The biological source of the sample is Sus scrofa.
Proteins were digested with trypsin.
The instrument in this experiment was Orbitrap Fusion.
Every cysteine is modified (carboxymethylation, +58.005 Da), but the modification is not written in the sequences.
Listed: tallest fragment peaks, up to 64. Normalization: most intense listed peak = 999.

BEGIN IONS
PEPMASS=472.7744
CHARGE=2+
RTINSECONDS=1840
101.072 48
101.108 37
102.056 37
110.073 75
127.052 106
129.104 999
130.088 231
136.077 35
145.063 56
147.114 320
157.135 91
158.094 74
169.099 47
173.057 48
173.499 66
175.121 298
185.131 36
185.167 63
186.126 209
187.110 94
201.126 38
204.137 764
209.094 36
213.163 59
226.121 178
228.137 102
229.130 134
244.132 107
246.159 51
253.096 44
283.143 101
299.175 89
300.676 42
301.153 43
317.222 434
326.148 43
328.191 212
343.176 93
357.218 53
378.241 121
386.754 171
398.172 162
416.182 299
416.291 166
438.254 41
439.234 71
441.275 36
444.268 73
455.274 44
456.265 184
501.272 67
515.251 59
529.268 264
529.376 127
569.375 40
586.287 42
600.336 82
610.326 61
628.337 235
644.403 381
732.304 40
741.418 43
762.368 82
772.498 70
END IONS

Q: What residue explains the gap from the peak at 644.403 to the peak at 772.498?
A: Here the gap is 128.095, a match for lysine (K) with its residue mass of 128.095.

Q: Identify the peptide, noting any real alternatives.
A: GDKDIVIGK (prob. 99%)

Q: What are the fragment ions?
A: immonium K 101.108, y1-H2O 129.104, y1-NH3 130.088, a2 145.063, y1 147.114, b2 173.057, internal-IV-CO 185.167, y2-H2O 186.126, y2-NH3 187.110, y2 204.137, internal-IV 213.163, internal-DK 244.132, b3-H2O 283.143, b3 301.153, y3 317.222, internal-DIV 328.191, internal-KDI 357.218, y7-NH3(2+) 378.241, y7(2+) 386.754, b4-H2O 398.172, b4 416.182, y4 416.291, internal-DIVI 441.275, y8(2+) 444.268, a5 501.272, b5 529.268, y5 529.376, b6-H2O 610.326, b6 628.337, y6 644.403, b7 741.418, y7 772.498

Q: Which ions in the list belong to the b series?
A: b2, b3, b4, b5, b6 and b7.

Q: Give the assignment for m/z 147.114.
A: The peak at m/z 147.114 is y1: the last residue (K), charge 1+.

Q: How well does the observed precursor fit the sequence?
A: With a calculated m/z of 472.7742, the error comes to +0.4 ppm.

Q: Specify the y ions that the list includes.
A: y1, y2, y3, y4, y5, y6, y7 and y8.